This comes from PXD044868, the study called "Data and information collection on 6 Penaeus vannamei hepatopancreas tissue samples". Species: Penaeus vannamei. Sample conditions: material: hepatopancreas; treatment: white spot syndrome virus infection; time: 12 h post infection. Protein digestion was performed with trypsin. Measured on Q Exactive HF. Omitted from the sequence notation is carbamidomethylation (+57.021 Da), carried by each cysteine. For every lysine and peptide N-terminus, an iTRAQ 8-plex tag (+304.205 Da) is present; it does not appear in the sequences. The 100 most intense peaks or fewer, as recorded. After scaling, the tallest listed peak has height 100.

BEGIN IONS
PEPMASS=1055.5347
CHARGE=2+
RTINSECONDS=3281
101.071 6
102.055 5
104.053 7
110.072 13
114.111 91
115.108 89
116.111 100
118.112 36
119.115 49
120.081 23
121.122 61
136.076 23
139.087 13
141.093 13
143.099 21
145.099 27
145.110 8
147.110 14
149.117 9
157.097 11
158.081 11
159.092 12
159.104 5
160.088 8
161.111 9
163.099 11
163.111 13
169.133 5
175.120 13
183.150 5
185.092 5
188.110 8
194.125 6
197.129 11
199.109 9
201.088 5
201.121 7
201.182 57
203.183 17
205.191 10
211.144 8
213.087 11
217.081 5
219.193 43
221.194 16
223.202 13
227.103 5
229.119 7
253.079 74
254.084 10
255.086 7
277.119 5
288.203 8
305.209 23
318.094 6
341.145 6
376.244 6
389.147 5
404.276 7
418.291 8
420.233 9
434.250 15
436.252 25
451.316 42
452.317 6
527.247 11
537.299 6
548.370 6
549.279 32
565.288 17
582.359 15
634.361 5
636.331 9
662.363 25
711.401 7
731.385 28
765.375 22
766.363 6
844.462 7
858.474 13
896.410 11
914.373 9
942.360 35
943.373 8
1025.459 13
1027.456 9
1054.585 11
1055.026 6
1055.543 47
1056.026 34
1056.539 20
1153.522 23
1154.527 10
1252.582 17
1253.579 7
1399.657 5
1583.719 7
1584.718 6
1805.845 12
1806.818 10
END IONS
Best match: MEAEMEQVFEMK
Conf.: fairly confident
Mods: only the fixed ones
Molecular formula: C77[13C]14H148N20[15N]2O28S3
Calculated monoisotopic mass: 2109.0406 Da
Precursor mass error: +6.8 ppm
Share of listed intensity explained: 40%
Bond coverage: 11 of 11
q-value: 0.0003
Order not fixed by the main ion series: none
Marked peaks: 101.071 imm. Q, 102.055 imm. E, 104.053 imm. M, 114.111 reporter, 115.108 reporter, 116.111 reporter, 118.112 reporter, 119.115 reporter, 121.122 reporter, 389.147 internal MEQ, 436.252 b1, 451.316 y1, 452.317 y1 M+1, 537.299 a2, 565.288 b2, 582.359 y2, 636.331 b3, 711.401 y3, 765.375 b4, 858.474 y4, 896.410 b5, 1025.459 b6, 1153.522 b7, 1154.527 b7 M+1, 1252.582 b8, 1253.579 b8 M+1, 1399.657 b9